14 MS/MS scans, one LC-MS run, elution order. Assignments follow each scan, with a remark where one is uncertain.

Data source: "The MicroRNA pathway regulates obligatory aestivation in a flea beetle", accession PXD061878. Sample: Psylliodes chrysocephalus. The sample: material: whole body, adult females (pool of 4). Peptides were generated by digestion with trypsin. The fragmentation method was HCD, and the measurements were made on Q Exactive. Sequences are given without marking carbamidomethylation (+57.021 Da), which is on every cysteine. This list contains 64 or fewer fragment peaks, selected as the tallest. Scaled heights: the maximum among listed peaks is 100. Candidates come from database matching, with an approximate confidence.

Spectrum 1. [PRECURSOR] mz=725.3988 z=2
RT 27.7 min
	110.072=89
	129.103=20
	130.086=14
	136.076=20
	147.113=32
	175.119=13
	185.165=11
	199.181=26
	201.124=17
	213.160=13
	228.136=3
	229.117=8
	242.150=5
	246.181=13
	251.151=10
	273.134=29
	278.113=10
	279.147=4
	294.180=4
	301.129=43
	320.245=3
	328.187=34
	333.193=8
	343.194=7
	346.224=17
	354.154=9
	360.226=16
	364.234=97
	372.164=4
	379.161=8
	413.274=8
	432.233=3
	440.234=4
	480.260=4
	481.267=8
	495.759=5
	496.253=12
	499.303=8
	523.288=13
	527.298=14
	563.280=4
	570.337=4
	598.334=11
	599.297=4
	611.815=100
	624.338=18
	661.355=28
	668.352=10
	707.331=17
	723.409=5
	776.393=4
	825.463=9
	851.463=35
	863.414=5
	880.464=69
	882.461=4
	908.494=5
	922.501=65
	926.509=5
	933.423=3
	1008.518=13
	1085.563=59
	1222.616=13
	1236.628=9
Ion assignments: 110.072 -> immonium H, 129.103 -> y1-H2O, 130.086 -> y1-NH3, 136.076 -> immonium Y, 147.113 -> y1, 199.181 -> a2, 201.124 -> internal-VT, 228.136 -> internal-GAV, 246.181 -> y2, 251.151 -> internal-IH, 273.134 -> internal-HY-CO, 278.113 -> internal-YN, 301.129 -> internal-HY, 328.187 -> b6²⁺, 343.194 -> y3-NH3, 346.224 -> b3-H2O, 360.226 -> y3, 364.234 -> b3, 372.164 -> internal-HYA, 379.161 -> internal-TYN, 499.303 -> a4, 523.288 -> y4, 527.298 -> b4, 570.337 -> a5, 598.334 -> b5, 611.815 -> y11²⁺, 624.338 -> y5, 668.352 -> y12²⁺, 723.409 -> y6, 825.463 -> b8, 851.463 -> y8, 908.494 -> b9-H2O, 922.501 -> y9, 926.509 -> b9, 1085.563 -> y10, 1222.616 -> y11
Best hit: LIHYAGAVTYNVK isolated at M+1 (confidence 99%)
Modifications: none
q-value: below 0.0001
Species: Psylliodes chrysocephalus

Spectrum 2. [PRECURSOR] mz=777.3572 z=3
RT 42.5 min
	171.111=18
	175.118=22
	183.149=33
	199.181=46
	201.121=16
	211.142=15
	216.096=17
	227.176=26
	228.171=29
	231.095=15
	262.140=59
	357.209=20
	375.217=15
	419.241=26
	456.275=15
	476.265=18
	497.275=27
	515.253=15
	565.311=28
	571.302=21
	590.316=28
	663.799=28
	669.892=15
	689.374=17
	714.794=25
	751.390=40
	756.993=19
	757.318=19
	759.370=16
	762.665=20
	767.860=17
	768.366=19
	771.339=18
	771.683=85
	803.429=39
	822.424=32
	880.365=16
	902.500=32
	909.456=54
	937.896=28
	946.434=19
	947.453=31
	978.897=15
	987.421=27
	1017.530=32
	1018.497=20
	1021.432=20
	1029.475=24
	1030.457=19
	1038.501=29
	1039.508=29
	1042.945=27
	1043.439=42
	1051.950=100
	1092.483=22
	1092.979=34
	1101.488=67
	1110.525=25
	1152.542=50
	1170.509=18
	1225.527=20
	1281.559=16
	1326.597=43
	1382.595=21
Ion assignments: 211.142 -> b2-NH3, 216.096 -> internal-TN, 228.171 -> b2, 231.095 -> internal-ET, 262.140 -> y2, 357.209 -> b3, 375.217 -> y3, 456.275 -> b4, 476.265 -> y4, 515.253 -> b9²⁺, 571.302 -> b5, 590.316 -> y5, 689.374 -> y6, 714.794 -> b12²⁺, 771.683 -> precursor-NH3³⁺, 803.429 -> y7, 902.500 -> y8, 937.896 -> y16²⁺, 987.421 -> y17²⁺, 1029.475 -> b9, 1039.508 -> y9, 1042.945 -> y18-H2O²⁺, 1043.439 -> y18-NH3²⁺, 1051.950 -> y18²⁺, 1092.483 -> b19²⁺, 1092.979 -> y19-NH3²⁺, 1101.488 -> y19²⁺, 1152.542 -> y10-H2O
Best hit: KVEVDETNNMMDVNVNTLDK with a sodium ion in place of a proton (+21.982 Da) (unlocalised) (confidence 90%)
Species: Psylliodes chrysocephalus

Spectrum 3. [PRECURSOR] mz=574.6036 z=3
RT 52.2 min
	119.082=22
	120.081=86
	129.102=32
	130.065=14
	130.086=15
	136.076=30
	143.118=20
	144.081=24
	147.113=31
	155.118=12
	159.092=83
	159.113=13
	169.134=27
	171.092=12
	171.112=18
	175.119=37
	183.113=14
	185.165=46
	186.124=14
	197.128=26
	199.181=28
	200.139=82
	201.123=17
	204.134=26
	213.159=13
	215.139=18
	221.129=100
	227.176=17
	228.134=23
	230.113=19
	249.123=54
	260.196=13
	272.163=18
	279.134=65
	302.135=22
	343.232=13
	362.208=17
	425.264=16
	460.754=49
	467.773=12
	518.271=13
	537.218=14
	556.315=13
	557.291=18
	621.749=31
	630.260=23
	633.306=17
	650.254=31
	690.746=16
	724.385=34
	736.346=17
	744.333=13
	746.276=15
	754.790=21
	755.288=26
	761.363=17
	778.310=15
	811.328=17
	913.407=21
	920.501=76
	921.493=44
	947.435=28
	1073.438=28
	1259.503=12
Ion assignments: 120.081 -> immonium F, 129.102 -> y1-H2O, 130.086 -> y1-NH3, 147.113 -> y1, 159.092 -> immonium W, 230.113 -> b2, 518.271 -> y4, 633.306 -> y5, 744.333 -> y6-NH3, 761.363 -> y6, 947.435 -> y7
Best hit: TQSVDMLWQDFSHK (confidence 90%)
Modifications: none
Mass error: +0.6 ppm
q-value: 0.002
Species: Psylliodes chrysocephalus

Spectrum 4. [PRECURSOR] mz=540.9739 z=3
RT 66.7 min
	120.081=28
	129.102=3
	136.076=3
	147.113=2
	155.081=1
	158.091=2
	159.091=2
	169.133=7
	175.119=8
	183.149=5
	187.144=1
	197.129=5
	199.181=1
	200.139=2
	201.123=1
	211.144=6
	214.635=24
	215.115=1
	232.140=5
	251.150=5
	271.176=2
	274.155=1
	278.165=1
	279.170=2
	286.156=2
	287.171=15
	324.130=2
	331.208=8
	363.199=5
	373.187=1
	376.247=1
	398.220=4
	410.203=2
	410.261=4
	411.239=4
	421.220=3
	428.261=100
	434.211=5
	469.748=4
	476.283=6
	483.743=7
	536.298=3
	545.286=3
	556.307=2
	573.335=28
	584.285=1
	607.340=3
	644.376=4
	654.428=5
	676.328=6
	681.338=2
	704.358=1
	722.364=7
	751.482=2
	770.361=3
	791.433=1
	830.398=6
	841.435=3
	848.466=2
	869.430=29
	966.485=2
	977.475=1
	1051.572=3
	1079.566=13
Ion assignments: 120.081 -> immonium F, 158.091 -> y1-NH3, 159.091 -> immonium W, 169.133 -> internal-PV-CO, 175.119 -> y1, 183.149 -> internal-PL-CO, 197.129 -> internal-PV, 211.144 -> internal-PL, 214.635 -> y4²⁺, 215.115 -> y2-NH3, 232.140 -> y2, 251.150 -> internal-LH, 271.176 -> y5²⁺, 286.156 -> b2, 324.130 -> internal-HAD, 331.208 -> y3, 376.247 -> y7²⁺, 411.239 -> y4-NH3, 428.261 -> y4, 483.743 -> b8²⁺, 536.298 -> b4, 607.340 -> b5, 654.428 -> y6, 722.364 -> b6, 751.482 -> y7, 841.435 -> a7, 869.430 -> b7, 966.485 -> b8, 1051.572 -> a9, 1079.566 -> b9
Best hit: VWLHADFPLIPVGR isolated at M+1 (confidence 99%)
Modifications: none
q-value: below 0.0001
Species: Psylliodes chrysocephalus

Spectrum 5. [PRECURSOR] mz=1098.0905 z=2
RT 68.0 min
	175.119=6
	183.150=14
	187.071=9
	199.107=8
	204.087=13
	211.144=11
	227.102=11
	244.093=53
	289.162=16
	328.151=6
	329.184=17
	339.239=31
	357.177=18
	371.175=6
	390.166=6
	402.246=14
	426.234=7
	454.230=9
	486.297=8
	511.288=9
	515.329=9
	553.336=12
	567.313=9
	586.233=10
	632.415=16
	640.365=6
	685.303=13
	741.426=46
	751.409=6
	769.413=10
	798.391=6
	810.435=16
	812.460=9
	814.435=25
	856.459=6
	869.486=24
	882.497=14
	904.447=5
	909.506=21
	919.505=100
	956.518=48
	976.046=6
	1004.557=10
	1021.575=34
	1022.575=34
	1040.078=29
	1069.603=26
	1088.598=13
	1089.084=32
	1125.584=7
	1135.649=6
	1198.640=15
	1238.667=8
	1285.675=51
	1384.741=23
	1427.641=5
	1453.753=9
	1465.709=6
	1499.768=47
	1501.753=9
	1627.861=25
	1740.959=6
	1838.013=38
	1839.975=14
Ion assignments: 175.119 -> y1, 183.150 -> internal-LP-CO, 187.071 -> b2, 199.107 -> internal-PE-CO, 211.144 -> internal-LP, 227.102 -> internal-PE, 244.093 -> b3, 289.162 -> y3, 329.184 -> a4, 339.239 -> internal-PIK, 357.177 -> b4, 402.246 -> y4, 426.234 -> a5, 454.230 -> b5, 515.329 -> y5, 553.336 -> internal-PIKDV, 567.313 -> b6, 640.365 -> internal-PIKDVS, 741.426 -> y7, 810.435 -> b8, 812.460 -> y8, 814.435 -> y16²⁺, 869.486 -> y9, 909.506 -> b9, 919.505 -> y18²⁺, 956.518 -> y10, 976.046 -> y19²⁺, 1004.557 -> y20²⁺, 1040.078 -> y21²⁺, 1069.603 -> y11, 1089.084 -> precursor-NH3²⁺, 1125.584 -> b11, 1198.640 -> y12, 1238.667 -> b12, 1285.675 -> y13, 1384.741 -> y14, 1453.753 -> b15, 1499.768 -> y15, 1627.861 -> y16, 1740.959 -> y17, 1838.013 -> y18
Best hit: DAGLPIKDVSEISGAPEILGGR isolated at M+1 (confidence 99%)
Modifications: none
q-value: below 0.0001
Species: Psylliodes chrysocephalus

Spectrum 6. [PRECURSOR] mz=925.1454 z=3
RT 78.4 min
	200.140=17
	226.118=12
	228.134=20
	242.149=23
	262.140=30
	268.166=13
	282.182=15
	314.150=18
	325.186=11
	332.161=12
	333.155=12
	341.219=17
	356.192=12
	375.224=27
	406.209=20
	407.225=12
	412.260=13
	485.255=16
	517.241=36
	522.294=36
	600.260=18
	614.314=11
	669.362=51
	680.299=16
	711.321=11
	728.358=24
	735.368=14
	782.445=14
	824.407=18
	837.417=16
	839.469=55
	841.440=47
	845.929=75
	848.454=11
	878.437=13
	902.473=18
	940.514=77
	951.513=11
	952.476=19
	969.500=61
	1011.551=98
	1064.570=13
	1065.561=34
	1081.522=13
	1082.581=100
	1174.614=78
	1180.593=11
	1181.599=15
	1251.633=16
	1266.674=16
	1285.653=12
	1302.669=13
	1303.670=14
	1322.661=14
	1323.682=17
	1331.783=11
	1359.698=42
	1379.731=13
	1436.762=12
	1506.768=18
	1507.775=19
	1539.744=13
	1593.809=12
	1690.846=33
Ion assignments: 200.140 -> internal-NI-CO, 228.134 -> internal-NI, 242.149 -> internal-IQ, 262.140 -> y2, 314.150 -> internal-PSF-H2O, 332.161 -> internal-PSF, 333.155 -> internal-FGQ, 356.192 -> internal-QNI, 375.224 -> y3, 485.255 -> b8²⁺, 517.241 -> internal-PSFGQ, 522.294 -> y4, 614.314 -> b5, 669.362 -> y5, 680.299 -> internal-PSFGQY, 728.358 -> b6, 782.445 -> y6, 824.407 -> b7-NH3, 837.417 -> y15-NH3²⁺, 839.469 -> y7, 841.440 -> b7, 845.929 -> y15²⁺, 902.473 -> y16²⁺, 940.514 -> y8, 952.476 -> b8-NH3, 969.500 -> b8, 1011.551 -> y9, 1064.570 -> b9-H2O, 1065.561 -> b9-NH3, 1082.581 -> b9, 1174.614 -> y10, 1266.674 -> b11, 1285.653 -> y11-NH3, 1302.669 -> y11, 1303.670 -> y11 13C, 1359.698 -> y12, 1506.768 -> y13, 1507.775 -> y13 13C, 1593.809 -> y14, 1690.846 -> y15
Best hit: LKDEQNIQLPSFGQYATGIFFLDK isolated at M+1 (confidence 99%)
Modifications: none
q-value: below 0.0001
Species: Psylliodes chrysocephalus

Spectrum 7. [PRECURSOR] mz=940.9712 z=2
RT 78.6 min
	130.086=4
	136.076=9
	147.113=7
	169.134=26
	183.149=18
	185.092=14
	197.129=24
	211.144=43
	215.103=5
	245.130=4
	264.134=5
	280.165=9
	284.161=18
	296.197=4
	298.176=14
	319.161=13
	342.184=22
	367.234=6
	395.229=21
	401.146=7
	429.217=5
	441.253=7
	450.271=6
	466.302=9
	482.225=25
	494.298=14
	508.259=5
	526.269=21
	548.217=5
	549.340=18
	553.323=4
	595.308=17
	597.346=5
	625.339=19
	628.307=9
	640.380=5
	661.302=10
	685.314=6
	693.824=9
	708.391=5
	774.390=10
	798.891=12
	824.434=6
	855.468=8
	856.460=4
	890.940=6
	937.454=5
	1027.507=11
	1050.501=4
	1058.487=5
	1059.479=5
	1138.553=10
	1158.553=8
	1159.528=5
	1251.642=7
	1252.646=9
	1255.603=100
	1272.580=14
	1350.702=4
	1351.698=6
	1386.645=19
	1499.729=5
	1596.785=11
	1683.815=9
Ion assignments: 130.086 -> y1-NH3, 136.076 -> immonium Y, 147.113 -> y1, 169.134 -> a2, 183.149 -> internal-PL-CO, 185.092 -> internal-PS, 197.129 -> b2, 211.144 -> internal-PL, 280.165 -> internal-SPL-H2O, 284.161 -> b3, 298.176 -> internal-SPL, 319.161 -> y3, 342.184 -> internal-PLM, 395.229 -> internal-PSPL, 401.146 -> internal-PMGD, 429.217 -> internal-SPLM, 466.302 -> a5, 482.225 -> y4, 494.298 -> b5, 526.269 -> internal-PSPLM, 548.217 -> internal-PMGDF, 595.308 -> y5, 597.346 -> a6, 625.339 -> b6, 628.307 -> y11²⁺, 661.302 -> internal-PMGDFI, 685.314 -> y12-NH3²⁺, 693.824 -> y12²⁺, 708.391 -> y6, 798.891 -> y14²⁺, 855.468 -> y7, 890.940 -> y16²⁺, 1027.507 -> y9, 1158.553 -> y10, 1255.603 -> y11, 1386.645 -> y12, 1499.729 -> y13, 1596.785 -> y14, 1683.815 -> y15
Best hit: VPSPLMPMGDFIIYGDK isolated at M+1 (confidence 99%)
Modifications: none
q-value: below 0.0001
Species: Psylliodes chrysocephalus

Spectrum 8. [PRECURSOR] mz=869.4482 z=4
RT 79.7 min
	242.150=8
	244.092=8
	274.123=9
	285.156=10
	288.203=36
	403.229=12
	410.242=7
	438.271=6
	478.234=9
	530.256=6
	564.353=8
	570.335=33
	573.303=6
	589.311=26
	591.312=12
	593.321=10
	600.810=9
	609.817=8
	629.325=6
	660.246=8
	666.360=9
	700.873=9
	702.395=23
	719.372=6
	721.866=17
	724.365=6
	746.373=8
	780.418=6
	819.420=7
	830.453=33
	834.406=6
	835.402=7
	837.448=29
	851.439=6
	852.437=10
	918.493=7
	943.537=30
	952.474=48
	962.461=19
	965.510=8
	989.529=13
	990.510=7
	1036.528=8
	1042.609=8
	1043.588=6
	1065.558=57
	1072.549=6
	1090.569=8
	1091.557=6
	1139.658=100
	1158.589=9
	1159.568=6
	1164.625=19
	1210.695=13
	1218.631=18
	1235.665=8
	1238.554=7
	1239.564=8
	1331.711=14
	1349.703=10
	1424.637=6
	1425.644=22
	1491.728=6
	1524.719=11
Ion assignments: 242.150 -> internal-QL, 244.092 -> internal-DQ, 274.123 -> internal-LC, 288.203 -> y2, 403.229 -> y3, 438.271 -> internal-PVIQ, 570.335 -> y9²⁺, 589.311 -> y4, 593.321 -> b5, 600.810 -> b11-H2O²⁺, 609.817 -> b11²⁺, 666.360 -> b12²⁺, 702.395 -> y5, 746.373 -> b13²⁺, 819.420 -> b7, 830.453 -> y6, 918.493 -> b8, 943.537 -> y7, 989.529 -> b9, 1042.609 -> y8, 1072.549 -> b10-H2O, 1090.569 -> b10, 1139.658 -> y9, 1158.589 -> precursor³⁺, 1210.695 -> y10, 1218.631 -> b11, 1331.711 -> b12, 1491.728 -> b13
Best hit: VVAWHPEVATQLCLASEEDQAPVIQLWDLR isolated at M+1 (confidence 98%)
Modifications: only the fixed ones
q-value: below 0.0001
Species: Psylliodes chrysocephalus

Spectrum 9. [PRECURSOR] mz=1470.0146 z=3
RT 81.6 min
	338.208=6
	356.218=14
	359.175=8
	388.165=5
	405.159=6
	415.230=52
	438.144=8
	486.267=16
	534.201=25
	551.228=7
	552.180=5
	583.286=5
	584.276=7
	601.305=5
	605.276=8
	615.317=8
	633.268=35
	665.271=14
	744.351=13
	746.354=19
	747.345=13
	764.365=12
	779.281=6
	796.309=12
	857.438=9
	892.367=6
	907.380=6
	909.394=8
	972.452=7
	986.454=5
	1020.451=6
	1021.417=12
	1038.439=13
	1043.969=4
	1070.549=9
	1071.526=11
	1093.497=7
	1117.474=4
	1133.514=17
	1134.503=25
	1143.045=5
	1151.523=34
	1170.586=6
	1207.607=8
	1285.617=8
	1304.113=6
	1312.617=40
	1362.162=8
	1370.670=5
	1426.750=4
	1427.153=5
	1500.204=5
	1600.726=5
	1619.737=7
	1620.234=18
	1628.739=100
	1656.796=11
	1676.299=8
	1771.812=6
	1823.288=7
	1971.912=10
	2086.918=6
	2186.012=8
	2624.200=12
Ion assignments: 338.208 -> b3-H2O, 356.218 -> b3, 359.175 -> internal-LMN, 388.165 -> internal-CNI, 405.159 -> internal-PCF, 415.230 -> y4, 438.144 -> internal-NYC, 486.267 -> y5, 534.201 -> internal-PCFE, 551.228 -> internal-YCNI, 583.286 -> b5-H2O, 584.276 -> b5-NH3, 601.305 -> b5, 615.317 -> y6, 633.268 -> internal-PCFEV, 744.351 -> y7, 746.354 -> b6-H2O, 747.345 -> b6-NH3, 764.365 -> b6, 857.438 -> y8, 907.380 -> b7-NH3, 986.454 -> y18²⁺, 1021.417 -> b8-NH3, 1038.439 -> b8, 1043.969 -> y19²⁺, 1070.549 -> y10, 1093.497 -> y20²⁺, 1133.514 -> b9-H2O, 1134.503 -> b9-NH3, 1143.045 -> y21²⁺, 1151.523 -> b9, 1207.607 -> y11, 1304.113 -> y24-NH3²⁺, 1312.617 -> y24²⁺, 1362.162 -> y25²⁺, 1370.670 -> y12, 1500.204 -> y27²⁺, 1619.737 -> y29-H2O²⁺, 1620.234 -> y29-NH3²⁺, 1628.739 -> y29²⁺, 1656.796 -> y15, 1676.299 -> y30-H2O²⁺, 1771.812 -> y16, 1971.912 -> y18, 2086.918 -> y19, 2186.012 -> y20
Best hit: EILMNYCNIPCFEVPELVVDAEDANTYHNVIEEAPGNK isolated at M+1 (confidence 99%)
Modifications: only the fixed ones
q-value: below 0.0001
Species: Psylliodes chrysocephalus

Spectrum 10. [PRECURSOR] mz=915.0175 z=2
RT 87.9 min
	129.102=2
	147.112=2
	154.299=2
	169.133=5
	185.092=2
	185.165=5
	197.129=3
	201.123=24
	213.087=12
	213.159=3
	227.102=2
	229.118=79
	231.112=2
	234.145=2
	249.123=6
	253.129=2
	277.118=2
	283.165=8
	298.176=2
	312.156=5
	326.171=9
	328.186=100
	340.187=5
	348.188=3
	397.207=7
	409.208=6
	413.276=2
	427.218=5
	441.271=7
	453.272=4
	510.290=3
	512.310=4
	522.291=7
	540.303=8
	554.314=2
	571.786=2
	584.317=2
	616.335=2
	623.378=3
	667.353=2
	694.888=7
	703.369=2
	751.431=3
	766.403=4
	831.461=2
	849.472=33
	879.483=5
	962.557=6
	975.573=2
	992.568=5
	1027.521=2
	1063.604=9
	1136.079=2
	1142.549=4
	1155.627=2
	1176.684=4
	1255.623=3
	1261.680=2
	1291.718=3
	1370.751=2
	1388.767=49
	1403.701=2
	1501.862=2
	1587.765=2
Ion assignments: none made
Best hit: unidentified

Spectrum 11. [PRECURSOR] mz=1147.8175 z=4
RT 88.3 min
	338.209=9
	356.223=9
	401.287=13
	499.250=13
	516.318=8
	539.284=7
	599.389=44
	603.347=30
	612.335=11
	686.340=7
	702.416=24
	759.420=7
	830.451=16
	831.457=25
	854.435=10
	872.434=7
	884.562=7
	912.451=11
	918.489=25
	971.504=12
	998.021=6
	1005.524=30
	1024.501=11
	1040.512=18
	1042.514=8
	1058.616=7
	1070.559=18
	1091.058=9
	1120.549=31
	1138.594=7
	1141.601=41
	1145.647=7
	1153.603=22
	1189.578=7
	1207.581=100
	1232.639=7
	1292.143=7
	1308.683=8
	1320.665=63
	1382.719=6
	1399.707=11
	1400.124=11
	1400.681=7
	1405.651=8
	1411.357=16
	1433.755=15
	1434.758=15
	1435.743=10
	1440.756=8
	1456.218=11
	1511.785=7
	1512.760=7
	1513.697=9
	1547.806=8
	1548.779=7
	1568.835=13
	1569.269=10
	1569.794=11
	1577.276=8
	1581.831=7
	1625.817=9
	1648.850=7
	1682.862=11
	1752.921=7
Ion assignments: 338.209 -> b3-H2O, 356.223 -> b3, 401.287 -> y3, 516.318 -> y4, 539.284 -> b5-H2O, 603.347 -> y5, 686.340 -> b6, 702.416 -> y6, 831.457 -> y7, 918.489 -> y8, 1005.524 -> y9, 1024.501 -> b9-H2O, 1042.514 -> b9, 1120.549 -> y10, 1189.578 -> y11-H2O, 1207.581 -> y11, 1308.683 -> y23²⁺, 1320.665 -> y12, 1433.755 -> y13, 1434.758 -> y13 13C, 1547.806 -> y14, 1577.276 -> b26²⁺, 1648.850 -> y15
Best hit: ELINSEENLLEEFCHLPQKPQEFITNIISDSSEVSDLLR isolated at M+2 (confidence 75%)

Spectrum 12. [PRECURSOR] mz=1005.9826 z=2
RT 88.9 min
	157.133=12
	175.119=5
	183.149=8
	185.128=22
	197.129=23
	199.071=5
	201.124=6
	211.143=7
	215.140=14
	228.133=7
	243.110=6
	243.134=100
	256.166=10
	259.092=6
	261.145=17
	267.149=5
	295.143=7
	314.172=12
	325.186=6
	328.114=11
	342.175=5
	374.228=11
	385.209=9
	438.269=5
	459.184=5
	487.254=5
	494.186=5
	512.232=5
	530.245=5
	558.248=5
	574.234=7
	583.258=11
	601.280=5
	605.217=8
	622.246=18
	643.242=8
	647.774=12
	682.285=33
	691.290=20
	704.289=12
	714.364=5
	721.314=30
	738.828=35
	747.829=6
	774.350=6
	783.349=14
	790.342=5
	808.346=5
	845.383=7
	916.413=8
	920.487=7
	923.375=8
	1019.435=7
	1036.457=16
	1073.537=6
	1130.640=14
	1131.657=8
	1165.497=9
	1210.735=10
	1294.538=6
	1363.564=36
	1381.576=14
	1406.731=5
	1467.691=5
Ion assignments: 157.133 -> internal-LA-CO, 185.128 -> internal-LA, 201.124 -> internal-SL, 228.133 -> internal-QV, 243.110 -> internal-NQ, 243.134 -> y2-H2O, 256.166 -> internal-LAA, 259.092 -> internal-EE, 261.145 -> y2, 314.172 -> internal-ALE, 342.175 -> internal-NQV, 374.228 -> y3, 385.209 -> internal-AALE, 459.184 -> internal-SENQ, 494.186 -> b4, 605.217 -> b5-NH3, 622.246 -> b5, 704.289 -> b6-NH3, 721.314 -> b6, 790.342 -> b7-H2O, 808.346 -> b7, 923.375 -> b8, 1019.435 -> b9-NH3, 1036.457 -> b9, 1165.497 -> b10, 1294.538 -> b11, 1363.564 -> b12-H2O, 1381.576 -> b12
Best hit: YSENQVSDIEESLAALEI isolated at M+1 (confidence 99%)
Modifications: none
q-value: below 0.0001
Species: Psylliodes chrysocephalus

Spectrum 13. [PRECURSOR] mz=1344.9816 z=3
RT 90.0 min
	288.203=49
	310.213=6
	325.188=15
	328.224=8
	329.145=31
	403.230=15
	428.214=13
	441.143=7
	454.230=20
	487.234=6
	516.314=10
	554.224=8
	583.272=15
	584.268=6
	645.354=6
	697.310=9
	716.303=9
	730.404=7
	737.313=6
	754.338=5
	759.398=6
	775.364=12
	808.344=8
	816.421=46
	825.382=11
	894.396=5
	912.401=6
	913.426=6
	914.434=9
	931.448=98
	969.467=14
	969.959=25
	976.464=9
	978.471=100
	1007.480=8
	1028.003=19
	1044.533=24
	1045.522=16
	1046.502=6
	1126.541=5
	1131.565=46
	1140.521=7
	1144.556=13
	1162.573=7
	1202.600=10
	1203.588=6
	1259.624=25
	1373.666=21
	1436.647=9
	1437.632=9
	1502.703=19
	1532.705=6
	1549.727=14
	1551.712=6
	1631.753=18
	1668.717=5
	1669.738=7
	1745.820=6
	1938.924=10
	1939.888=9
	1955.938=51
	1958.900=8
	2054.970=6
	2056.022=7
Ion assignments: 288.203 -> y2, 310.213 -> b3-H2O, 325.188 -> internal-PNL, 328.224 -> b3, 329.145 -> internal-VND, 403.230 -> y3, 428.214 -> internal-VNDV, 454.230 -> internal-PNLE, 487.234 -> internal-VCNI, 516.314 -> y4, 583.272 -> internal-PNLEE, 645.354 -> y5, 697.310 -> internal-PNLEEN, 730.404 -> b7, 759.398 -> y6, 816.421 -> y7, 931.448 -> y8, 969.467 -> y18-H2O²⁺, 969.959 -> y18-NH3²⁺, 976.464 -> b9, 978.471 -> y18²⁺, 1028.003 -> y19²⁺, 1044.533 -> y9, 1126.541 -> y21-NH3²⁺, 1131.565 -> y10, 1144.556 -> b11-H2O, 1162.573 -> b11, 1202.600 -> y11, 1259.624 -> y12, 1373.666 -> y13, 1436.647 -> b13, 1502.703 -> y14, 1532.705 -> b14-NH3, 1549.727 -> b14, 1631.753 -> y15, 1745.820 -> b16-NH3, 1938.924 -> y18-NH3, 1955.938 -> y18, 1958.900 -> b18-H2O
Best hit: LLTLSSDMDSVCNIVNDVVPNLEENGASIN[+0.9840]GNELDLR isolated at M+2 (confidence 90%)
Modifications: deamidation on N30
Species: Psylliodes chrysocephalus

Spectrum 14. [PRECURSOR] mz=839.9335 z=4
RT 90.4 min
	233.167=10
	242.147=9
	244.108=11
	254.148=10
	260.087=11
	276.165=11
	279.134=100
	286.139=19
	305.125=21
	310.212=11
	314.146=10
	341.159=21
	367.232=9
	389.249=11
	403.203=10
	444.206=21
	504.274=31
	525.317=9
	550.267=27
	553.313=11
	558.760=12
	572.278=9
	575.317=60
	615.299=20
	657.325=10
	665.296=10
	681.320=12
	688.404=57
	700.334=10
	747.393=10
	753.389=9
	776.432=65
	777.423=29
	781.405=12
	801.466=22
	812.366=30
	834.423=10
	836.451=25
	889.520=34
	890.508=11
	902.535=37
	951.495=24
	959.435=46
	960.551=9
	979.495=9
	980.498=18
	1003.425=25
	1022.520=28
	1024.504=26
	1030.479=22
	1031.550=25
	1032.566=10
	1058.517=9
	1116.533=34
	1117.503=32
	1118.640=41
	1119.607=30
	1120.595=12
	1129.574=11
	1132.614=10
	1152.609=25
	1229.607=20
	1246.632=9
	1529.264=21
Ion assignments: 260.087 -> b3, 444.206 -> b5, 572.278 -> b6, 776.432 -> y7, 889.520 -> y8, 960.551 -> y9, 1003.425 -> b10, 1116.533 -> b11, 1118.640 -> y11, 1229.607 -> b12
Best hit: SGDLAQSDTQILTSYISATGGAVGTALGLNMLTK isolated at M+2 (confidence 90%)
Modifications: none
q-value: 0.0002
Species: Psylliodes chrysocephalus